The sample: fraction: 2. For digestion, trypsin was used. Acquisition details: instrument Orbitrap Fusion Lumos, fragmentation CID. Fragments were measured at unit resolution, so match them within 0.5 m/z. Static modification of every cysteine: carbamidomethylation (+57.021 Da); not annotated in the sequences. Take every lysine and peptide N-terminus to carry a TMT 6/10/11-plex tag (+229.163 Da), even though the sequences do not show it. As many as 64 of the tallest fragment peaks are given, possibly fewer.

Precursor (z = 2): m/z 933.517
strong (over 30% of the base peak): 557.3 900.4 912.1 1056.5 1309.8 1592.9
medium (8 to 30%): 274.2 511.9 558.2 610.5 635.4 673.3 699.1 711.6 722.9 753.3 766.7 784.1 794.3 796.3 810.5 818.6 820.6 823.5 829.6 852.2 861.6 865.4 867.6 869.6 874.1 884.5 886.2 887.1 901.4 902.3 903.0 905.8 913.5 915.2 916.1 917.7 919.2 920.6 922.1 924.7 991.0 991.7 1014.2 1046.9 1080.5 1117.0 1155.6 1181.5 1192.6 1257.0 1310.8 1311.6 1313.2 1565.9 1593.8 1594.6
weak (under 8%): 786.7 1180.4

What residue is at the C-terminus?
Arginine (R).

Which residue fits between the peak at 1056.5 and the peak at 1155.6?
The separation is 99.1, consistent with valine (V) at residue mass 99.1.

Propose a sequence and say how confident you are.
1. APIVTVGVNNDPADVR (confidence 99%)

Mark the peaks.
274.2 y2+ | 557.3 y5+ | 558.2 y5+ M+1 | 610.5 b4+ | 711.6 b5+ | 786.7 y7+ | 810.5 b6+ | 867.6 b7+ | 900.4 y8+ | 901.4 y8+ M+1 | 924.7 precursor-H2O++ | 1056.5 y10+ | 1155.6 y11+ | 1309.8 b11+ | 1310.8 b11+ M+1 | 1565.9 y15+ | 1592.9 b14+ | 1593.8 b14+ M+1

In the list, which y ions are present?
y2, y5, y7, y8, y10, y11 and y15.

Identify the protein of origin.
Condensin complex subunit 3 (NCAPG, Q9BPX3), residues 471 to 486.

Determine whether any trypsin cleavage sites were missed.
Zero.